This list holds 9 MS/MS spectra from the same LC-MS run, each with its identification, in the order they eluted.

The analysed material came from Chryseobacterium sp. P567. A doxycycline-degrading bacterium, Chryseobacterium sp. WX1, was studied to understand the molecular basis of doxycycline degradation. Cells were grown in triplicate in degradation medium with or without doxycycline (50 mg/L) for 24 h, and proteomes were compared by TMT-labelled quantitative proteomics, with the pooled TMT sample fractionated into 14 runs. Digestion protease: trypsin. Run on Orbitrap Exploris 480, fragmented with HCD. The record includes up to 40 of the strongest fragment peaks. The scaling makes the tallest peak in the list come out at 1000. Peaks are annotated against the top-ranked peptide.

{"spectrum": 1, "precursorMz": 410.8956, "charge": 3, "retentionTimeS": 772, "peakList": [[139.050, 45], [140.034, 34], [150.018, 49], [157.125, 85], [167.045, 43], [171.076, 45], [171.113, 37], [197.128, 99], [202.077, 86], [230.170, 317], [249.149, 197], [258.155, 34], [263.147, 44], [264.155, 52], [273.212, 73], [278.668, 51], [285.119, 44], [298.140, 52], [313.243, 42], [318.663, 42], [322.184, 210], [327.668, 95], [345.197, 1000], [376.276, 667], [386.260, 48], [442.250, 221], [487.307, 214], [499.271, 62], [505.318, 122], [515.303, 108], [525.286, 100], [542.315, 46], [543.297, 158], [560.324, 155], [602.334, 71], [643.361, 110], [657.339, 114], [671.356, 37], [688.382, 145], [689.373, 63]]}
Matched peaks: 376.276 y1, 505.318 y2, 688.382 y4, 345.197 b1, 442.250 b2, 543.297 b3, 657.339 b4, 487.307 y2-H2O, 278.668 y3-H2O 2+, 671.356 y4-NH3, 525.286 b3-H2O, 515.303 a3, 285.119 int. TNS(-h2o), 230.170 whole tag
Assignment: (tmt)-DPTNS(-h2o)EK(tmt)
Probability: 0.85
Calculated monoisotopic mass: 1229.6658 Da; Matched intensity: 63%

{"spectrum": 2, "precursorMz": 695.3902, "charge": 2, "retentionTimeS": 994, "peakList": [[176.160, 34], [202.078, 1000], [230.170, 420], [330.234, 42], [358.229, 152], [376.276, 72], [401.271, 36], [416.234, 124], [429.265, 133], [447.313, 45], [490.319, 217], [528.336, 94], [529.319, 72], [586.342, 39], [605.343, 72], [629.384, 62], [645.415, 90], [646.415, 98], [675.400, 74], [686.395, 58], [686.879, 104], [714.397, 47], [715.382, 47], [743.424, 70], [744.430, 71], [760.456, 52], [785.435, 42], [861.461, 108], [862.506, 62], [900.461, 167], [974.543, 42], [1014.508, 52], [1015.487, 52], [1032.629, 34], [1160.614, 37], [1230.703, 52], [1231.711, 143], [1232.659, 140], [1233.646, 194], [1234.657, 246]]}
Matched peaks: 376.276 y1, 490.319 y2, 605.343 y3, 861.461 y6, 974.543 y7, 416.234 b2, 529.319 b3, 586.342 b4, 714.397 b5, 785.435 b6, 900.461 b7, 1014.508 b8, 686.879 prec-NH3 2+, 230.170 whole tag
Assignment: (tmt)-GEIGQAN(deam)NK(tmt)
Probability: 0.99
Calculated monoisotopic mass: 1388.7665 Da; Matched intensity: 34%

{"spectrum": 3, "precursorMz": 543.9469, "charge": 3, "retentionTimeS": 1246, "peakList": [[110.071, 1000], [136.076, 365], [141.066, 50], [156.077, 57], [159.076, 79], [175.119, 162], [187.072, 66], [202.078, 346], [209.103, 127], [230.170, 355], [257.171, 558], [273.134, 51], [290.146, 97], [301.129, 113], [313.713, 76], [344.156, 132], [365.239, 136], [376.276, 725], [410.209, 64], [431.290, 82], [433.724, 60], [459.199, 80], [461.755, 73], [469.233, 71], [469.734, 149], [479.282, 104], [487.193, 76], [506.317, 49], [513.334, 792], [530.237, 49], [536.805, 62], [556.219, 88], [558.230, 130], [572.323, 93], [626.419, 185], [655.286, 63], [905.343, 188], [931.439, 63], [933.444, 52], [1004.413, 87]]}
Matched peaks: 376.276 y1, 513.334 y2, 257.171 y2 2+, 626.419 y3, 313.713 y3 2+, 536.805 y7 2+, 572.323 y8 2+, 187.072 b2, 487.193 b4, 558.230 b5, 905.343 b8, 1004.413 b9, 159.076 a2, 459.199 a4, 530.237 a5, 209.103 int. HA, 273.134 int. YH-CO, 301.129 int. YH, 110.071 imm(H), 136.076 imm(Y), 230.170 whole tag
Assignment: GEYHAMTDVIHK(tmt)
Probability: 0.99
Calculated monoisotopic mass: 1628.8184 Da; Matched intensity: 73%

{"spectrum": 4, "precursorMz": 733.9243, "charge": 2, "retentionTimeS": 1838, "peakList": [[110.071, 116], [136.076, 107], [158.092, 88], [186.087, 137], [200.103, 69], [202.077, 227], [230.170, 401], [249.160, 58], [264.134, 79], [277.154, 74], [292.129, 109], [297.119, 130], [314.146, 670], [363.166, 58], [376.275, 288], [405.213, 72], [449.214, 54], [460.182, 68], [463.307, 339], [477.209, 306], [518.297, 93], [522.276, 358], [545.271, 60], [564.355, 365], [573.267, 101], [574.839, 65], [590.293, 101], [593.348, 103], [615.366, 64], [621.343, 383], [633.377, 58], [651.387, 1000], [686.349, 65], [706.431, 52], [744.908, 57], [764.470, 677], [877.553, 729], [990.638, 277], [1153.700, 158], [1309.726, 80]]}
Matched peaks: 376.275 y1, 463.307 y2, 564.355 y3, 651.387 y4, 764.470 y5, 877.553 y6, 990.638 y7, 1153.700 y8, 186.087 b2, 314.146 b3, 477.209 b4, 590.293 b5, 633.377 y4-H2O, 297.119 b3-NH3, 460.182 b4-NH3, 573.267 b5-NH3, 686.349 b6-NH3, 158.092 a2, 449.214 a4, 200.103 int. AQ, 249.160 int. YI-CO, 264.134 int. QY-CO, 277.154 int. YI, 292.129 int. QY, 363.166 int. AQY, 405.213 int. QYI, 518.297 int. QYIL, 136.076 imm(Y), 230.170 whole tag
Assignment: NAQYILLSTSK(tmt)
Probability: 0.99
Calculated monoisotopic mass: 1465.8343 Da; Matched intensity: 81%

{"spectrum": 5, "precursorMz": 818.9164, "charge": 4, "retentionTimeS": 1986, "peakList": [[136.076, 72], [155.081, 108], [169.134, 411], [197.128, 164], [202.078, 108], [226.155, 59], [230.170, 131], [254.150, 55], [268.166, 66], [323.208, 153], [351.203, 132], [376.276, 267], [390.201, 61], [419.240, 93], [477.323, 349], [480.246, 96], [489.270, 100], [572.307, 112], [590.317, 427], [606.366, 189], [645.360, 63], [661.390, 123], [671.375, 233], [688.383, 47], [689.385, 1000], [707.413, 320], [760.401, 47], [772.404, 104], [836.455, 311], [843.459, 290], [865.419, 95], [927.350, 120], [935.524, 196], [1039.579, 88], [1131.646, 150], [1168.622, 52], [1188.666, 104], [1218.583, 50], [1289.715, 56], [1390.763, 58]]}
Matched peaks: 376.276 y1, 477.323 y2, 606.366 y3, 707.413 y4, 836.455 y5, 935.524 y6, 1131.646 y8, 1188.666 y9, 1289.715 y10, 645.360 y10 2+, 1390.763 y11, 390.201 b1, 489.270 b2, 590.317 b3, 689.385 b4, 843.459 b6, 1039.579 b8, 1168.622 b9, 572.307 b3-H2O, 671.375 b4-H2O, 661.390 a4, 155.081 int. PG, 169.134 int. VP-CO, 197.128 int. VP, 254.150 int. VPG, 268.166 int. PVA, 351.203 int. VPGP, 480.246 int. PGPVE, 230.170 whole tag
Assignment: (tmt)-C(cam)VTVPGPVEN(deam)N(deam)GC(cam)PVATTGPVVETETK(tmt)
Probability: 0.85
Alternative assignments: (tmt)-C(cam)VTVPGPVENN(deam)GC(cam)PVATTGPVVETETK(tmt) selected as M+1 - 0.05
A deamidated peptide is hard to tell from a heavier isotope of the unmodified one.
Calculated monoisotopic mass: 3271.6358 Da; Matched intensity: 86%

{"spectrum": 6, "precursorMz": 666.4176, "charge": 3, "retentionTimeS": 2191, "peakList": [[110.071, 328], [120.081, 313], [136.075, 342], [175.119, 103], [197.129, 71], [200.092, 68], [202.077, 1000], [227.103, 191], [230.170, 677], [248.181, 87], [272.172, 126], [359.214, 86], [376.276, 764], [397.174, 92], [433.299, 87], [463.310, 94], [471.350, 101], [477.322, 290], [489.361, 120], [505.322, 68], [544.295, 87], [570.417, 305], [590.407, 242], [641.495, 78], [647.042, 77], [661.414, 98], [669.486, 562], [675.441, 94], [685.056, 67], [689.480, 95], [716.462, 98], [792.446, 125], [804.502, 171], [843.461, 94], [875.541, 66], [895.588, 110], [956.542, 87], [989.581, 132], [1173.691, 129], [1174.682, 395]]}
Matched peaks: 376.276 y1, 477.322 y2, 590.407 y3, 689.480 y4, 804.502 y5, 875.541 y6, 989.581 y7, 471.350 b2, 570.417 b3, 669.486 b4, 895.588 b6, 641.495 a4, 230.170 whole tag
Assignment: K(tmt)LVVPEINADVLTK(tmt)
Probability: 0.90
Alternative assignments: (tmt)-KLVVPEINADVLTK(tmt) - 0.10
Localization is not certain.
Calculated monoisotopic mass: 1996.2338 Da; Matched intensity: 44%

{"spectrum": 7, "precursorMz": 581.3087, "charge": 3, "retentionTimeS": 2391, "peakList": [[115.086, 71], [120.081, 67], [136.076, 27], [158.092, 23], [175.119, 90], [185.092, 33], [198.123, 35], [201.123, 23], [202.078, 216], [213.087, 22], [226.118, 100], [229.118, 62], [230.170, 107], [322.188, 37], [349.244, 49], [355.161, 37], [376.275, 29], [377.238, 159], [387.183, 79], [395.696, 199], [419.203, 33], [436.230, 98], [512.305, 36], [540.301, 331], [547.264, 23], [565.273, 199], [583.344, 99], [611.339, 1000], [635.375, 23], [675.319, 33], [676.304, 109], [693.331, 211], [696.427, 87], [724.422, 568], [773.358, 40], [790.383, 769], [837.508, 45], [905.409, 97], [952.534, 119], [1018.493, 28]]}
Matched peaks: 175.119 y1, 322.188 y2, 436.230 y3, 565.273 y4, 693.331 y5, 790.383 y6, 395.696 y6 2+, 905.409 y7, 1018.493 y8, 377.238 b1, 540.301 b2, 611.339 b3, 724.422 b4, 837.508 b5, 952.534 b6, 158.092 y1-NH3, 419.203 y3-NH3, 547.264 y4-H2O, 675.319 y5-H2O, 676.304 y5-NH3, 773.358 y6-NH3, 387.183 y6-NH3 2+, 349.244 a1, 512.305 a2, 583.344 a3, 696.427 a4, 185.092 int. DP-CO, 198.123 int. PQ-CO, 201.123 int. ID-CO, 213.087 int. DP, 226.118 int. PQ, 229.118 int. ID, 355.161 int. PQE, 120.081 imm(F), 136.076 imm(Y), 230.170 whole tag
Assignment: (tmt)-FYAIIDPQENFR
Probability: 0.99
Calculated monoisotopic mass: 1740.9038 Da; Matched intensity: 94%

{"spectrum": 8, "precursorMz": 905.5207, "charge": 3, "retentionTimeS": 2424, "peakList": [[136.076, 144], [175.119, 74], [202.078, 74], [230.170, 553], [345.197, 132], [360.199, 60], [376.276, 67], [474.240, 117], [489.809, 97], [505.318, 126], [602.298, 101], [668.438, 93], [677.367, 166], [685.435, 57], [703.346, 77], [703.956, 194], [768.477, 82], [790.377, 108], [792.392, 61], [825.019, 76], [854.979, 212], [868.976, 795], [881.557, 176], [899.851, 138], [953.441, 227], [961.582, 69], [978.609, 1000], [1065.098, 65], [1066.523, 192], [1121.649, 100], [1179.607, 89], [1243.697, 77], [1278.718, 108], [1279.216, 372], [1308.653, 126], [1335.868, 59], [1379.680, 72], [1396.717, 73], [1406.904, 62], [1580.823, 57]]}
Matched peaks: 175.119 y1, 360.199 y4, 685.435 y7, 881.557 y9, 978.609 y10, 489.809 y10 2+, 1335.868 y11, 668.438 y11 2+, 1406.904 y12, 703.956 y12 2+, 768.477 y13 2+, 825.019 y14 2+, 345.197 b1, 474.240 b2, 602.298 b3, 703.346 b4, 790.377 b5, 953.441 b6, 1066.523 b7, 1179.607 b8, 1308.653 b9, 1379.680 b10, 868.976 b11 2+, 1065.098 b15 2+, 1121.649 b16 2+, 961.582 y10-NH3, 899.851 prec-NH3 3+, 136.076 imm(Y), 230.170 whole tag
Assignment: (tmt)-DEQTSYILEAK(tmt)PPVVLIAGGR
Probability: 0.99
Calculated monoisotopic mass: 2713.5420 Da; Matched intensity: 79%

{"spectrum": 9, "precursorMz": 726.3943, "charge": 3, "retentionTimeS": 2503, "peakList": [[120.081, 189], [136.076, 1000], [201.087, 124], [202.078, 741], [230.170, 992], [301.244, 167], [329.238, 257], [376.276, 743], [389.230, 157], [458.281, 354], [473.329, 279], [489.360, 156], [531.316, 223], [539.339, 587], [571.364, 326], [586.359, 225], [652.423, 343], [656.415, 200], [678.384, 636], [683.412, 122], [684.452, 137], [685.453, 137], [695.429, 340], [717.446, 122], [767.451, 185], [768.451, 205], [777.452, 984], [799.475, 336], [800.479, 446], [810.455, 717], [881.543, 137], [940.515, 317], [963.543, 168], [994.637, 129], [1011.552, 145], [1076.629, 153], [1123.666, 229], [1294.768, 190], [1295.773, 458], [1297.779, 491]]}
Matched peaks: 376.276 y1, 539.339 y2, 695.429 y4, 810.455 y5, 531.316 b3, 678.384 b4, 777.452 b5, 940.515 b6, 1011.552 b7, 201.087 int. AE, 120.081 imm(F), 136.076 imm(Y), 230.170 whole tag
Assignment: (tmt)-MAVFVYAENIN(deam)GVYK(tmt)
Probability: 0.99
Calculated monoisotopic mass: 2176.1644 Da; Matched intensity: 51%